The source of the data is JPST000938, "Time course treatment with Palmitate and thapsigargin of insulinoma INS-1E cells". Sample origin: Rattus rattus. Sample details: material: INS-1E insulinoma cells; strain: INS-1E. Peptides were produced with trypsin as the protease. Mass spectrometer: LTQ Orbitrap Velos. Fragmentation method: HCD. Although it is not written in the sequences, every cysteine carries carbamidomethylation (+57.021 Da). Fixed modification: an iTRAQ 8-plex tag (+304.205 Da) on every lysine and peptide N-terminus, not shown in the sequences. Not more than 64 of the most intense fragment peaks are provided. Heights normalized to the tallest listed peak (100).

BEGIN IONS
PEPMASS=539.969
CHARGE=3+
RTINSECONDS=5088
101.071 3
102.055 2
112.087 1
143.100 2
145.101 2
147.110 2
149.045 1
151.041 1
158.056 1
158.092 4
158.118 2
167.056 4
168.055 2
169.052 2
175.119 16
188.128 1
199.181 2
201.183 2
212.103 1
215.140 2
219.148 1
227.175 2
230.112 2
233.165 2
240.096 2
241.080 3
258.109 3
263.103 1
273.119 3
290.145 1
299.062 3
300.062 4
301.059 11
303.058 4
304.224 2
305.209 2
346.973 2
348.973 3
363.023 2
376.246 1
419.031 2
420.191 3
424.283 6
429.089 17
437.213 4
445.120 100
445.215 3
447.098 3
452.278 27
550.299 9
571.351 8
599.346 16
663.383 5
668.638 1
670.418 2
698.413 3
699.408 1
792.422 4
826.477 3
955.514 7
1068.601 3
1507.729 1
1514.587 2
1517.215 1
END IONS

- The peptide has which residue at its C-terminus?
  Arginine, symbol R.

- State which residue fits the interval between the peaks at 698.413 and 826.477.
  Delta = 128.064; match: glutamine (Q) (residue mass 128.059).

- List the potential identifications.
  FFVQEIIFDR
Match probability: 0.99

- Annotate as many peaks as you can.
  Imm-Q at 101.071 | Imm-E at 102.055 | Imm-R-NH3 at 112.087 | y_1-NH3 at 158.092 | y_1 at 175.119 | y_2-NH3 at 273.119 | y_2 at 290.145 | intact tag at 305.209 | y_3-NH3 at 420.191 | a_1 at 424.283 | y_3 at 437.213 | b_1 at 452.278 | y_4 at 550.299 | a_2 at 571.351 | b_2 at 599.346 | y_5 at 663.383 | a_3 at 670.418 | b_3 at 698.413 | b_3 iso1 at 699.408 | y_6 at 792.422 | b_4 at 826.477 | b_5 at 955.514 | b_6 at 1068.601